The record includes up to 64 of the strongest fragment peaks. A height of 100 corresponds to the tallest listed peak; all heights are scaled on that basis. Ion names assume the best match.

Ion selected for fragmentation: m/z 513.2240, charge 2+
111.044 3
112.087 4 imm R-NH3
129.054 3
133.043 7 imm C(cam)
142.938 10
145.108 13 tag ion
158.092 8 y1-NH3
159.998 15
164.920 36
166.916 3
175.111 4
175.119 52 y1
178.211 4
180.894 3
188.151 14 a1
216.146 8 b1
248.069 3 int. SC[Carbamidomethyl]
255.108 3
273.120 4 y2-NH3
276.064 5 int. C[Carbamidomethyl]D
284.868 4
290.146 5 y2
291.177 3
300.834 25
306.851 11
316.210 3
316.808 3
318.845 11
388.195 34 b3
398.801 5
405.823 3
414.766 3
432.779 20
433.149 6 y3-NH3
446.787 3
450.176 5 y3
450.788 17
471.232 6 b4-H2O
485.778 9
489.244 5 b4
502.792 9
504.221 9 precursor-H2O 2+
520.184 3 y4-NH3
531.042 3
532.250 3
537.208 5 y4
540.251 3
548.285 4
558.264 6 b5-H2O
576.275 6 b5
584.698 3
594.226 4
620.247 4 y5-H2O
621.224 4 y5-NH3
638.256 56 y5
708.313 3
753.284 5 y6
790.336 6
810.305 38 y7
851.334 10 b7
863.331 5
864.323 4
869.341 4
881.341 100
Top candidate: [iTRAQ4plex]-AGDTSC[Carbamidomethyl]DR
How sure: 99%
Calculated monoisotopic mass: 1024.4366 Da; Precursor mass error: -3.0 ppm; Bond coverage: 7 of 7; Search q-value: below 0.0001; Taxon: Mus musculus

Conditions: Sample source (organism): Mus musculus. Sample details: material: sperm; itraq mix: Cmtm4 knockout and wild type. The digestion used trypsin. Instrument used: Q Exactive.